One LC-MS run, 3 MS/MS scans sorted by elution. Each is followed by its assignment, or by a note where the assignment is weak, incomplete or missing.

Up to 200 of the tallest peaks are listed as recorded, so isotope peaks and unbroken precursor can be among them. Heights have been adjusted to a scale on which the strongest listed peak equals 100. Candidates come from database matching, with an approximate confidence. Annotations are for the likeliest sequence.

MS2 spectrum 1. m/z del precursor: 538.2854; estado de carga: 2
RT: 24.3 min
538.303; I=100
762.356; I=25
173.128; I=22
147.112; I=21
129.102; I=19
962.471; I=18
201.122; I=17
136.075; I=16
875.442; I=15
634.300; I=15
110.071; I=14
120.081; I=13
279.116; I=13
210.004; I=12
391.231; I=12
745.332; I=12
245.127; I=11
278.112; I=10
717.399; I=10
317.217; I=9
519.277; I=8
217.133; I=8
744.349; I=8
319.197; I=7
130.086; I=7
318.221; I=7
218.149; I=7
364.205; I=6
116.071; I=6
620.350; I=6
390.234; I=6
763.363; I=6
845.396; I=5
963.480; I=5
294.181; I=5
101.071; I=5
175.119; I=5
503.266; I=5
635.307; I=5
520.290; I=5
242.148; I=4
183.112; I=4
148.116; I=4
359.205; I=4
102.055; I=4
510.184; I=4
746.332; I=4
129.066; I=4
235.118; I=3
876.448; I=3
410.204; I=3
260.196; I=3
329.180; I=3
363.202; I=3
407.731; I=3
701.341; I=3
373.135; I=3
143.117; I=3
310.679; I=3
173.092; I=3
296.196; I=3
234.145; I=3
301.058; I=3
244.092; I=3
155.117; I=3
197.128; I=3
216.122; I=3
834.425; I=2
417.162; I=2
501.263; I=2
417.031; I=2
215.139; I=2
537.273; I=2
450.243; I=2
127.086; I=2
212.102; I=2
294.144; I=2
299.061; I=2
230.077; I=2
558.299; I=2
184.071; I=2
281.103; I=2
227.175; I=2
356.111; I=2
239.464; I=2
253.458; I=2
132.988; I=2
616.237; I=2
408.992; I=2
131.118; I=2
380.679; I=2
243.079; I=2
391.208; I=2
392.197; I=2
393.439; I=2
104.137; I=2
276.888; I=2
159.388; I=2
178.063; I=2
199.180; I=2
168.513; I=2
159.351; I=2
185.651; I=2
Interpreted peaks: 147.112 = y(1), 218.149 = y(2), 319.197 = y(3), 390.234 = y(4), 519.277 = y(5), 634.300 = y(6), 762.356 = y(7), 875.442 = y(8), 962.471 = y(9), 201.122 = b(2), 129.102 = y(1)-H2O, 130.086 = y(1)-NH3, 501.263 = y(5)-H2O, 744.349 = y(7)-H2O, 745.332 = y(7)-NH3, 183.112 = b(2)-H2O, 296.196 = b(3)-H2O, 173.128 = a(2), 329.180 = internal SIQ, 373.135 = internal QDE, 417.162 = internal DEAT, 101.071 = immonium Q, 102.055 = immonium E, 148.116 = y(1) iso1, 635.307 = y(6) iso1, 746.332 = y(7)-NH3 iso1, 763.363 = y(7) iso1, 876.448 = y(8) iso1, 963.480 = y(9) iso1
Leading candidate: LSIQDEATAK (prob. 99%)
PTMs: none
Share of listed intensity explained: 39%

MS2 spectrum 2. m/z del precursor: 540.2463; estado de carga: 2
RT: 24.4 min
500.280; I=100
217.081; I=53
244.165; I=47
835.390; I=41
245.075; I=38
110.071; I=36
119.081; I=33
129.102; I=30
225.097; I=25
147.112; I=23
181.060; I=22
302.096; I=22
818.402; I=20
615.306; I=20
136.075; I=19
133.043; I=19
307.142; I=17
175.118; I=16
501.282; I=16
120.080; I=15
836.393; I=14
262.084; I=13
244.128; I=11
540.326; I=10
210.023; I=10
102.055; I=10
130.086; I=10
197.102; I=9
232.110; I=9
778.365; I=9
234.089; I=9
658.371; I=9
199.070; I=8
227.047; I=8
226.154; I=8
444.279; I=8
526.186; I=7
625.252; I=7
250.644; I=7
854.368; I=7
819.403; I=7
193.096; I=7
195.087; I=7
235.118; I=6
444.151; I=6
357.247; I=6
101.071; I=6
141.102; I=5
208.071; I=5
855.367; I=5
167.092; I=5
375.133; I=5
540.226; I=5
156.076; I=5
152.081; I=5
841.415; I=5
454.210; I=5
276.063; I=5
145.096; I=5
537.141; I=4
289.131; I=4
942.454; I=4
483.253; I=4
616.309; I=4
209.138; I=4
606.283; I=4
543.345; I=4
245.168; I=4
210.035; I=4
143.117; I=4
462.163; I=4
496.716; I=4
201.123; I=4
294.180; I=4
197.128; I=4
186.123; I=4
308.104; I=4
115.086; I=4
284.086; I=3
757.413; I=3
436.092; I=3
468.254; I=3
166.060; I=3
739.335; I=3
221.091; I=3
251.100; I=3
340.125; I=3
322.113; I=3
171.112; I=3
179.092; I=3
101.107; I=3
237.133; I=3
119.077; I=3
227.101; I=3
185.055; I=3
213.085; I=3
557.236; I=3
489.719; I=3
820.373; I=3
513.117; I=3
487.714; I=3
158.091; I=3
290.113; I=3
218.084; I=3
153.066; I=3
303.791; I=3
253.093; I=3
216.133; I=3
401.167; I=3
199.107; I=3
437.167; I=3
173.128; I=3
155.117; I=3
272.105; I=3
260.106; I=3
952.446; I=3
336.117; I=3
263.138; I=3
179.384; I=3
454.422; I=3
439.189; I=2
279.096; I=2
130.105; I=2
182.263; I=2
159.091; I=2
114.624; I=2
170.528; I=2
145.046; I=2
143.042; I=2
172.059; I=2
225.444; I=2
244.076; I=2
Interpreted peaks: 147.112 = y(1), 244.165 = y(2), 357.247 = y(3), 444.279 = y(4), 543.345 = y(5), 658.371 = y(6), 818.402 = y(7), 489.719 = y(8)^2, 262.084 = b(2), 537.141 = b(4), 129.102 = y(1)-H2O, 130.086 = y(1)-NH3, 226.154 = y(2)-H2O, 244.076 = b(2)-H2O, 234.089 = a(2), 101.107 = immonium K, 133.043 = immonium C(cam), 130.105 = y(1)-H2O iso1, 245.168 = y(2) iso1, 819.403 = y(7) iso1
Leading candidate: TC(+57.02)C(+57.02)DVSLPK (prob. 99%)
PTMs: carbamidomethylation on C2 and carbamidomethylation on C3
Share of listed intensity explained: 20%

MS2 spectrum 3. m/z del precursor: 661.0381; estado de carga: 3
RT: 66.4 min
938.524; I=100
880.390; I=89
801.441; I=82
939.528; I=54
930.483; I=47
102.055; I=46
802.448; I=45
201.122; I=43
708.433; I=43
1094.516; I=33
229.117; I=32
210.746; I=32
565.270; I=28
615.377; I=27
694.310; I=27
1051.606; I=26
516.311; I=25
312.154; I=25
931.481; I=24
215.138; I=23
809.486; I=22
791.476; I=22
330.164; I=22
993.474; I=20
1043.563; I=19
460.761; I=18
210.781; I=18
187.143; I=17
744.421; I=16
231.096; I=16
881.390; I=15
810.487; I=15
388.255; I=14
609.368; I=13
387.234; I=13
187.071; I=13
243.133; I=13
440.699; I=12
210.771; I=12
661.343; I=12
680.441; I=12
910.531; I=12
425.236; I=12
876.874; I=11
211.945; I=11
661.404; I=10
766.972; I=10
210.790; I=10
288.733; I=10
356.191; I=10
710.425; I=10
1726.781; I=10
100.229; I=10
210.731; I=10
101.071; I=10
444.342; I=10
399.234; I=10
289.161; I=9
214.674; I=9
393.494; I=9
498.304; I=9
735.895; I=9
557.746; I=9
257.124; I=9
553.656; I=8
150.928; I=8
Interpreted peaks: 388.255 = y(3), 516.311 = y(4), 615.377 = y(5), 744.421 = y(6), 801.441 = y(7), 930.483 = y(8), 1043.563 = y(9), 243.133 = b(2), 399.234 = b(3), 609.368 = b(5), 708.433 = b(6), 809.486 = b(7), 938.524 = b(8), 1051.606 = b(9), 498.304 = y(4)-H2O, 791.476 = b(7)-H2O, 460.761 = b(8)-H2O^2, 102.055 = a(1), 215.138 = a(2), 680.441 = a(6), 910.531 = a(8), 187.071 = internal EG, 201.122 = internal VT, 229.117 = internal EV, 231.096 = internal TE, 257.124 = internal QQ, 312.154 = internal VTE-H2O, 330.164 = internal VTE, 356.191 = internal VQQ, 101.071 = immonium Q, 802.448 = y(7) iso1, 810.487 = b(7) iso1, 931.481 = y(8) iso1, 939.528 = b(8) iso1
Leading candidate: D(+14.02)LRPLVTELEGEVQQLK (prob. 60%); else DLR(+14.02)PLVTELEGEVQQLK (prob. 30%)
Too few site-determining ions to place the modification firmly.

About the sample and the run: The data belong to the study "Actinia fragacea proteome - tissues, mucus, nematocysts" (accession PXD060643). This sample is of Actinia fragacea origin. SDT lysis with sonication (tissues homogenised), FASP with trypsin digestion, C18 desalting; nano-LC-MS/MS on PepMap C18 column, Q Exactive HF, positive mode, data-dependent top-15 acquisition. Sample conditions: extract: SDT buffer protein extract, trypsin digest. The digesting enzyme was trypsin. Instrument used: Q Exactive HF.